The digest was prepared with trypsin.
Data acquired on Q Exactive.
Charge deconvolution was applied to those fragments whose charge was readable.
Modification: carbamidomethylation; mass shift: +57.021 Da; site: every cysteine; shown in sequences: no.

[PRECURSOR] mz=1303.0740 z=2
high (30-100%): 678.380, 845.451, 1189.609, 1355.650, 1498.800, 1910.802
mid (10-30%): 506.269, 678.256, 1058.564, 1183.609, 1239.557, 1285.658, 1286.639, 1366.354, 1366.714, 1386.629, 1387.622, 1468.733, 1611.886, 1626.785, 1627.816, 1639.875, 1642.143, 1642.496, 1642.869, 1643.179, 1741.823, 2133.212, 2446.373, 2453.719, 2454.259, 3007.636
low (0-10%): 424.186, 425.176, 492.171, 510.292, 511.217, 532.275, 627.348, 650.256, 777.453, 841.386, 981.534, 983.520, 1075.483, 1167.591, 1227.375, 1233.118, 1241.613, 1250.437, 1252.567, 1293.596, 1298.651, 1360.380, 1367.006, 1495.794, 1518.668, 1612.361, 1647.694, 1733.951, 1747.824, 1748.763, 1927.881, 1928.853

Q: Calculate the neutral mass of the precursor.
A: A neutral mass of 2604.133 Da follows from (m/z − 1.00728) × 2.

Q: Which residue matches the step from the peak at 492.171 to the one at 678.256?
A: That is a gap of 186.085, so it matches tryptophan (W) (residue mass 186.079).

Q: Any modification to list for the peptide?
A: Nope.

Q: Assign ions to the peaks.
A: 510.292 [y(4)], 678.380 [y(6) +PA], 777.453 [y(7) +V], 981.534 [y(9) +GF], 1183.609 [y(11) +SD], 1298.651 [y(12) +D], 1355.650 [y(13) +G], 1468.733 [y(14) +L], 1626.785 [y(16) +GT], 1741.823 [y(17) +D], 1927.881 [y(18) +W], 492.171 [b(4)], 678.256 [b(5) +W], 650.256 [a(5)], 532.275 [internal PASYI]

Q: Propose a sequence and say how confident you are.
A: FNDDWWDGTLGDSDGFVPASYIK [0.99]

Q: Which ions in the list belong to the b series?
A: b4 and b5.

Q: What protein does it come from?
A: Uncharacterized protein (NEMVEDRAFT_v1g88221, A7RNI7), residues 685 to 707.

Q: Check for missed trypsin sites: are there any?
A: It has none.